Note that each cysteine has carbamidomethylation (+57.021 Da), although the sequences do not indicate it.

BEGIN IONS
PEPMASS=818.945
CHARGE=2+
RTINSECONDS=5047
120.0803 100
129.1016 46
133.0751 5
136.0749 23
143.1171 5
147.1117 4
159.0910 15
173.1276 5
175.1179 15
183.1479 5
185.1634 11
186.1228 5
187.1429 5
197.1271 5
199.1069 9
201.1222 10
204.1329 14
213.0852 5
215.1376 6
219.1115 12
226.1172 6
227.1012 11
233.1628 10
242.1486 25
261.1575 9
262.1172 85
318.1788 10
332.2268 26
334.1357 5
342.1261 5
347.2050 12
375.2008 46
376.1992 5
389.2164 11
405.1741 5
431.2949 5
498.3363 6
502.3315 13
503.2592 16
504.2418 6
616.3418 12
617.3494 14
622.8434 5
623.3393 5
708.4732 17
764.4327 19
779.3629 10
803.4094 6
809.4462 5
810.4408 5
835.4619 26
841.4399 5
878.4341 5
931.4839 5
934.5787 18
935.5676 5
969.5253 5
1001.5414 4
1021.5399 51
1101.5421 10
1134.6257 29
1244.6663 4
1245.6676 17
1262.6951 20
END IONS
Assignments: 120.08 Imm-F | 129.10 y1-H2O | 147.11 y1 | 159.09 Imm-W | 186.12 y2-H2O | 204.13 y2 | 219.11 int(AF) | 233.16 int(FI-CO) | 242.15 int(IQ) | 261.16 int(FI) | 262.12 b2 | 332.23 y3 | 334.14 int(AFD) | 347.21 a3 | 375.20 b3 | 389.22 int(FIQ) | 405.17 int(AFDA) | 431.29 y4 | 502.33 y5 | 503.26 b4 | 616.34 b5 | 622.84 y11-H2O++ | 623.34 y11-H2O++ M+1 | 764.43 y7 | 835.46 y8 | 1021.54 y9 | 1134.63 y10 | 1244.67 y11-H2O
Plausible peptides:
* [+43.0058]-AFIQLWAFDAVKGK (99%)
Molecular formula: C79H117N19O19 | Calculated mass: 1635.8773 Da | Matched intensity: 67% | Protein: Protein AMBP (AMBP, P02760) | Position in protein: 298-311 | Protein's organism: Homo sapiens | Neutral mass: 1635.875 Da | Residues whose order the peaks leave open: A1-F2, F8-D9

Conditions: Organism of origin: Homo sapiens. Digestion of the proteins employed trypsin. Method used for fragmentation: HCD.